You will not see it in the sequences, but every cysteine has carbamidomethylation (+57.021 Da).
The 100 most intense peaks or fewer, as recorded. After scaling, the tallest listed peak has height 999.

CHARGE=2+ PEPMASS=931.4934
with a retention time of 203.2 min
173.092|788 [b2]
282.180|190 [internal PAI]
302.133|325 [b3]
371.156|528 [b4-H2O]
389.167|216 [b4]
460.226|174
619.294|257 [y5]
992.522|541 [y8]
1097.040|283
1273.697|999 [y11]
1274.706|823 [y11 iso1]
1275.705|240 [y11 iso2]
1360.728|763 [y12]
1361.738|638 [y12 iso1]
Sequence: TAESISPAILFIDELDK (prob. 0.90)
PTMs: none; Chemical formula: C84H136N18O29; Precursor mass error: +0.1 ppm; Matched intensity: 93%; Backbone bonds with an ion: 7 of 16

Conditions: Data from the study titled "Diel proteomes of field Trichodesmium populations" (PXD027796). The sample: organism: Trichodesmium; material: colonies of mixed morphology; setting: open ocean surface, subtropical Atlantic; extract: SDS protein extract, tryptic digest. Enzyme: trypsin. Spectra were acquired on Q Exactive HF.